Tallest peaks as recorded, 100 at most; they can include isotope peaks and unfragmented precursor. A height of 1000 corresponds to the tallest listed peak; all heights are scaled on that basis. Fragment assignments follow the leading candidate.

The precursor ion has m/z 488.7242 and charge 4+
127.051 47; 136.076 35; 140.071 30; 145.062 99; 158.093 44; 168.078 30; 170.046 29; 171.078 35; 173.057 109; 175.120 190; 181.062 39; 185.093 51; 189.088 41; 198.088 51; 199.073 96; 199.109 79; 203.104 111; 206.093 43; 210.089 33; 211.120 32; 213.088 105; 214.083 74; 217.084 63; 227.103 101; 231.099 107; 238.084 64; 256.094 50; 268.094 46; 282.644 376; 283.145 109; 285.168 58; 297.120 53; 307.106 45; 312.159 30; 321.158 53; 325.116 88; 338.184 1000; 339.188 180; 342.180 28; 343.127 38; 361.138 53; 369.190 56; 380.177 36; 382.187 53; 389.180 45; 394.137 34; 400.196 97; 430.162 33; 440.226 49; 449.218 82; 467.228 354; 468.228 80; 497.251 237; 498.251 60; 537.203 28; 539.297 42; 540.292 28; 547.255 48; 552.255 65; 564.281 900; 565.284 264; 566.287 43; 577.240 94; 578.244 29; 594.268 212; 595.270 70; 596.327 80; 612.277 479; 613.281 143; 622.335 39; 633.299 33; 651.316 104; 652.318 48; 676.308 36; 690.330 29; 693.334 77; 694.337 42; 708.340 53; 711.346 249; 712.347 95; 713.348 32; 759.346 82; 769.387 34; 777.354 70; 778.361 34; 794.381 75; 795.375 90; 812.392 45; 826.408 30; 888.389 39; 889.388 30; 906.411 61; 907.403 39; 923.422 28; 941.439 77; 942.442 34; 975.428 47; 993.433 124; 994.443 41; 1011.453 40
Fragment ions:
175.120 → y1
338.184 → y2
467.228 → y3
564.281 → y4
282.644 → y4 2+
651.316 → y5
708.340 → y6
795.375 → y7
1011.453 → y9
173.057 → b2
400.196 → b4
497.251 → b5
612.277 → b6
711.346 → b7
812.392 → b8
941.439 → b9
158.093 → y1-NH3
321.158 → y2-NH3
449.218 → y3-H2O
547.255 → y4-NH3
633.299 → y5-H2O
690.330 → y6-H2O
777.354 → y7-H2O
389.180 → y7-H2O 2+
993.433 → y9-H2O
382.187 → b4-H2O
594.268 → b6-H2O
693.334 → b7-H2O
794.381 → b8-H2O
923.422 → b9-H2O
145.062 → a2
185.093 → internal SP
189.088 → internal ES-CO
199.073 → internal ES-H2O
199.109 → internal PE-CO
203.104 → internal TE-CO
213.088 → internal PD
217.084 → internal ES
227.103 → internal PE
231.099 → internal TE
285.168 → internal GAR
312.159 → internal PDV
361.138 → internal SESG
369.190 → internal RPD
440.226 → internal ARPD
136.076 → Imm-Y
283.145 → y4 2+ M+1
339.188 → y2 M+1
468.228 → y3 M+1
498.251 → b5 M+1
565.284 → y4 M+1
566.287 → y4 M+2
595.270 → b6-H2O M+1
613.281 → b6 M+1
652.318 → y5 M+1
694.337 → b7-H2O M+1
712.347 → b7 M+1
713.348 → b7 M+2
778.361 → y7-H2O M+1
942.442 → b9 M+1
994.443 → y9-H2O M+1
Ranking:
- DGARPDVTESESGSPEYR | 99%
Elemental formula: C79H122N24O34; Matched intensity: 82%

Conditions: Derived from Homo sapiens. Protein cleavage by trypsin. Precursors were fragmented using HCD.